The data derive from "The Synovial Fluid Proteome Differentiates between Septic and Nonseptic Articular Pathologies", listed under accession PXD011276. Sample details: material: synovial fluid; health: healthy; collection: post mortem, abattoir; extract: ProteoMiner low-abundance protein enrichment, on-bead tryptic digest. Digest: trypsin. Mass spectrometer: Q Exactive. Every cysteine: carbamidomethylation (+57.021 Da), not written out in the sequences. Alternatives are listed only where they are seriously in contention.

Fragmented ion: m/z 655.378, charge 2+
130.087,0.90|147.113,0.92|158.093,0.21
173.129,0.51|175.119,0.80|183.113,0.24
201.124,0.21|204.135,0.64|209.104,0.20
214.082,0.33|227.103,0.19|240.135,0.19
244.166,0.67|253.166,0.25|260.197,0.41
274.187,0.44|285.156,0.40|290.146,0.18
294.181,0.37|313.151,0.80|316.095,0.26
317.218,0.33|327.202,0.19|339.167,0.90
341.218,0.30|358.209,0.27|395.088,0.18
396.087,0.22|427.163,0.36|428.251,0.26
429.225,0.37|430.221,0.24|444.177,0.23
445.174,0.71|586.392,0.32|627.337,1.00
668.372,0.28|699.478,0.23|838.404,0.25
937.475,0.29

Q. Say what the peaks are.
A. 147.113 = y1 +K, 260.197 = y2 +L, 586.392 = y6, 699.478 = y7 +I, 201.124 = b2 +VT, 838.404 = b9, 937.475 = b10 +V, 130.087 = y1-NH3, 183.113 = b2-H2O, 240.135 = b3-H2O, 173.129 = a2, 327.202 = IGGV internal

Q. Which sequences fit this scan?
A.
#1 VTGESHIGGVLLK: 0.99

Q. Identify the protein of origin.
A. FERM domain containing kindlin 3 (FERMT3, A0A5F5PTW4), residues 36 to 48.

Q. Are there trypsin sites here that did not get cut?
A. None were missed.

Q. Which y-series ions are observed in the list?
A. y1, y2, y6 and y7.